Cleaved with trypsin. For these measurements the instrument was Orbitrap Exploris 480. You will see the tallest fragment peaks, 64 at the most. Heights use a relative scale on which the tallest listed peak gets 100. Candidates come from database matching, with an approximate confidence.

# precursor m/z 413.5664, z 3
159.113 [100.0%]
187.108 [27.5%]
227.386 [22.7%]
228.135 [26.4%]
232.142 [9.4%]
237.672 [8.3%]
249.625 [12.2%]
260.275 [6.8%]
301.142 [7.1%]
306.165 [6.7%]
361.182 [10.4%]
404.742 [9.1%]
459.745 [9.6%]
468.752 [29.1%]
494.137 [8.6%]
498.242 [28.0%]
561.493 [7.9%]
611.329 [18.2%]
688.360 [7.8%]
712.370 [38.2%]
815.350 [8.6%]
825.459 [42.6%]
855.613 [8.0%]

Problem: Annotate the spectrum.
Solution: y2 (232.142) | y3 (361.182) | y4 (498.242) | y4++ (249.625) | y5 (611.329) | y5++ (306.165) | y6 (712.370) | y7 (825.459) | b2 (187.108) | y8-NH3++ (468.752) | a2 (159.113) | internal-VQ (228.135)

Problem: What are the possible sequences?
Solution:
1) SVVQLTIHEGR (firm, 99%)

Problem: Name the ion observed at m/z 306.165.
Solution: Peak at m/z 306.165, assigned y5++: the last 5 residues (IHEGR), charge 2+.

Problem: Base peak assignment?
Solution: mz=159.113; ion=a2; description=the first 2 residues (SV), charge 1+, minus CO

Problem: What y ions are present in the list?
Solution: y2, y3, y4, y5, y6 and y7.